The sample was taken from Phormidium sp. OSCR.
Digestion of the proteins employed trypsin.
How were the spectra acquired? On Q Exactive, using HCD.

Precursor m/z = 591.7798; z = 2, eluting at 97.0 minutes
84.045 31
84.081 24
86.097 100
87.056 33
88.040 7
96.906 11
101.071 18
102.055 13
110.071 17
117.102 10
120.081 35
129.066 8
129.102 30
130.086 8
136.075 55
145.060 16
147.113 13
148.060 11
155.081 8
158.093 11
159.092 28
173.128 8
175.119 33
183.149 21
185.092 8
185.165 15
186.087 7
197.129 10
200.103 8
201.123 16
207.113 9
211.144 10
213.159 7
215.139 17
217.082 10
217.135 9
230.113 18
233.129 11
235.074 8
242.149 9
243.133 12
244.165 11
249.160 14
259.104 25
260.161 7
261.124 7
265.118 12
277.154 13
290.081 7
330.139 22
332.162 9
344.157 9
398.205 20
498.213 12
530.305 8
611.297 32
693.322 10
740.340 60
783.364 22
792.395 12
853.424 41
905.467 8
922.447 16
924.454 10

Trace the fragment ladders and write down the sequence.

From precursor m/z 591.7798 and charge 2+, the neutral mass comes to 1181.545 Da.

For the y series, read from the C-terminus and start from water plus a proton (19.018):
y1 175.119: +156.101 = R
y3 498.213: +323.094 = a gap, perhaps C(+57.02) + Y
y4 611.297: +113.084 = L/I
y5 740.340: +129.043 = E
y6 853.424: +113.084 = L/I
y7 924.454: +71.030 = A
Going from the last y ion to the whole peptide (MH+): 258.10 = perhaps E + E

b ladder from the N-terminus, baseline proton = 1.007:
b2 145.060: +144.053 = a gap, perhaps G + S
b3 259.104: +114.044 = N
b4 330.139: +71.035 = A

So far the sequence reads (144.053 Da)NALEL(323.094 Da)R, with masses in place of the unread parts. L = Leu or Ile.

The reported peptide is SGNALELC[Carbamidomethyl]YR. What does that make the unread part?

144.053 Da is SG, whose residues add up to 144.053.
323.094 Da is C[Carbamidomethyl]Y, whose residues add up to 323.094.
The whole peptide comes to 1181.550 Da, against 1181.545 measured.

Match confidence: very high
Peak annotations: 86.097 = imm L/I | 740.340 = y5+ | 136.075 = imm Y | 853.424 = y6+ | 175.119 = y1+ | 87.056 = imm N | 611.297 = y4+ | 84.045 = imm E-H2O | 259.104 = b3+ | 330.139 = b4+ | 145.060 = b2+ | 102.055 = imm E | 498.213 = y3+ | 158.093 = y1-NH3+ | 924.454 = y7+